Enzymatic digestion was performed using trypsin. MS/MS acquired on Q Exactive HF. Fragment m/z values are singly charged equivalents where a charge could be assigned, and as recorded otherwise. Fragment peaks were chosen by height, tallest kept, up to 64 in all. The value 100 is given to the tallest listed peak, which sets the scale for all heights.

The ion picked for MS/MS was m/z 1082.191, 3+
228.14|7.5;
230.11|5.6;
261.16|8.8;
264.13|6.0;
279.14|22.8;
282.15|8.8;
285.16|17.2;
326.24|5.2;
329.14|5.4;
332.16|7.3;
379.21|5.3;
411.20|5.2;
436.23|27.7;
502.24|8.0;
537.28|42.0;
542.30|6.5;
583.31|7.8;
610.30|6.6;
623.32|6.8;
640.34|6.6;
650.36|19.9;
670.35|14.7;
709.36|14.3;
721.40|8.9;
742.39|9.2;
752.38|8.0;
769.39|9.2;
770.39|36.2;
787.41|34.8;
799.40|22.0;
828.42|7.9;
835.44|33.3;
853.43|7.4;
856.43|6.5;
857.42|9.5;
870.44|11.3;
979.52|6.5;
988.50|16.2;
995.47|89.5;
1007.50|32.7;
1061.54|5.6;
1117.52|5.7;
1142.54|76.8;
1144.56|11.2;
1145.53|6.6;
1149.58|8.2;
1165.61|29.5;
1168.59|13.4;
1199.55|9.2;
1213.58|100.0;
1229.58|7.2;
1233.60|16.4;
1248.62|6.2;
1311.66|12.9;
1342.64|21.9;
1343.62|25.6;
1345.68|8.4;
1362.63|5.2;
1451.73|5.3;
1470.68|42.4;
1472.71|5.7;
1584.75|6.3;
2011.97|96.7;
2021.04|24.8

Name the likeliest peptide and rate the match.
AVNLGQGFPDFSPPSFIQEAFC[Carbamidomethyl]NALTGGFR
Probability correct: 99%

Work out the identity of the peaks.
379.21,y3
436.23,y4
537.28,y5
650.36,y6
721.40,y7
835.44,y8
995.47,y9
1142.54,y10
1213.58,y11
1342.64,y12
1470.68,y13
2011.97,y18
1229.58,y22 2+
285.16,b3
583.31,b6
640.34,b7
787.41,b8
1233.60,b12
857.42,y15-NH3 2+
623.32,b7-NH3
769.39,b8-H2O
770.39,b8-NH3
228.14,internal NL
261.16,internal FI
264.13,internal SPP-H2O
282.15,internal SPP
329.14,internal QEA
332.16,internal FSP
542.30,internal PPSFI